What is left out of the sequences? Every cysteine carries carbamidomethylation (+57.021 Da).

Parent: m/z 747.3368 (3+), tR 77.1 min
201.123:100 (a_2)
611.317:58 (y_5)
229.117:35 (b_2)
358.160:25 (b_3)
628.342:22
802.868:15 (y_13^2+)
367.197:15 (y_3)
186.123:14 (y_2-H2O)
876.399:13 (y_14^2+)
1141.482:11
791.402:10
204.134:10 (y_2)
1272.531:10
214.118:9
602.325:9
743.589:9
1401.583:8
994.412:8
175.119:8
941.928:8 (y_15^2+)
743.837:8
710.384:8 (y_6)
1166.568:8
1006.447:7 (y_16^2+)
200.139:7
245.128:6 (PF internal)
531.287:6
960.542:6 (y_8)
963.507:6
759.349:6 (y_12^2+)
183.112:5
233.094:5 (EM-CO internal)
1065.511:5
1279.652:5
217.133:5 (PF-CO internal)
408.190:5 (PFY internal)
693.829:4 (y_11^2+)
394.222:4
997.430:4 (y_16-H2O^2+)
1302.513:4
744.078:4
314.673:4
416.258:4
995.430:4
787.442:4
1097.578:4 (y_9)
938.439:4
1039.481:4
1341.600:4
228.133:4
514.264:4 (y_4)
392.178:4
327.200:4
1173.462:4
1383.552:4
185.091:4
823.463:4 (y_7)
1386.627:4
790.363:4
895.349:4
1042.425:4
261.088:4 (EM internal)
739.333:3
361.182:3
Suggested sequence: DIEMFSMCEHHLVPFYGK [secure]
Precursor error: -0.7 ppm
Intensity explained: 60%
Observed mass: 2238.989 Da
Stretches of unproven order: D1-I2, C8-E9, G17-K18

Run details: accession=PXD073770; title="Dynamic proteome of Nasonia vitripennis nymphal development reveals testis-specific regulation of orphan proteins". The origin of the sample is Nasonia vitripennis. The peptides come from proteins digested with trypsin. Spectra were acquired on Q Exactive HF.